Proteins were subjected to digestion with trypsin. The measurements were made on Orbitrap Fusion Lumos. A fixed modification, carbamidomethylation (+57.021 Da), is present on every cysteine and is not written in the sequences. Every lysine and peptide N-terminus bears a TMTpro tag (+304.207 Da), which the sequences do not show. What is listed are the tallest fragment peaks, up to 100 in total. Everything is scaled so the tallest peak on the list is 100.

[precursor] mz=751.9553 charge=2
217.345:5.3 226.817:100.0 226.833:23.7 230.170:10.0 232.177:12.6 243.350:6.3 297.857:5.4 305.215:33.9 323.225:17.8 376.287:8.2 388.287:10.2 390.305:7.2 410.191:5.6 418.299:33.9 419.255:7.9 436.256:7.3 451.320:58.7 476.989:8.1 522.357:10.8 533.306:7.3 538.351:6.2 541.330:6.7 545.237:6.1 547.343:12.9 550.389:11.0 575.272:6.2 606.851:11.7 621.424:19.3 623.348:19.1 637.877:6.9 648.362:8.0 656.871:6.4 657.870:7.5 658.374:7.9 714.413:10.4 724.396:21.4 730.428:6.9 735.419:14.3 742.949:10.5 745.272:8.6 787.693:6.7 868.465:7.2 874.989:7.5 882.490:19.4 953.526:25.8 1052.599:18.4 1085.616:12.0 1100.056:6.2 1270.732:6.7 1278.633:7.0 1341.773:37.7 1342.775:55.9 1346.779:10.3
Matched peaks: 305.22 -> cleaved tag, 390.31 -> a1, 418.30 -> b1, 451.32 -> y1, 547.34 -> b2, 550.39 -> y2, 621.42 -> y3, 735.42 -> b4, 742.95 -> precursor-H2O²⁺, 882.49 -> b5, 953.53 -> b6, 1052.60 -> b7, 1085.62 -> y7
Putative peptide: LESTFAVK
How sure: very strong, 99%
Could also be: n/a
PTMs: only the fixed ones | Molecular formula: C57[13C]14H117N11[15N]4O19 | Precursor mass error: -2.7 ppm | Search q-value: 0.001